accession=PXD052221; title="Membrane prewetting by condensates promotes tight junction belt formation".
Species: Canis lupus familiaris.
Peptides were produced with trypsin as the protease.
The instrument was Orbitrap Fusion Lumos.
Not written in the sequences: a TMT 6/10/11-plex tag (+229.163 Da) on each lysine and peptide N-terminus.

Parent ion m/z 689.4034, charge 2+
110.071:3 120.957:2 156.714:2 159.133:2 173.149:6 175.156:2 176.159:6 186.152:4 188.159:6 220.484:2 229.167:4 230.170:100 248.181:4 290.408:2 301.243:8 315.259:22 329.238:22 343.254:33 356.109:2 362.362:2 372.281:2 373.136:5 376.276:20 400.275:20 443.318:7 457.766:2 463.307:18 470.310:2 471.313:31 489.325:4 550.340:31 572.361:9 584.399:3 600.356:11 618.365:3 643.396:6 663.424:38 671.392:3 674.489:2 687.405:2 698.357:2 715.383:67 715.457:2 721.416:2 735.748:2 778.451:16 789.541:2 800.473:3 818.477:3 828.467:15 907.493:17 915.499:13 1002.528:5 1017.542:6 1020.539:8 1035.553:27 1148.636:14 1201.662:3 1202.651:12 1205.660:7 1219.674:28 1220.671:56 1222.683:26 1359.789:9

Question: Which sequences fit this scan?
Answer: LQEDISSK [very strong, 99%]

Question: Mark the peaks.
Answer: 230.170 [intact tag], 315.259 [a1], 343.254 [b1], 373.136 [internal QED], 376.276 [y1], 443.318 [a2], 463.307 [y2], 471.313 [b2], 550.340 [y3], 572.361 [a3], 600.356 [b3], 663.424 [y4], 698.357 [b4-NH3], 715.383 [b4], 778.451 [y5], 800.473 [a5], 828.467 [b5], 907.493 [y6], 915.499 [b6], 1002.528 [b7], 1017.542 [y7-H2O], 1035.553 [y7]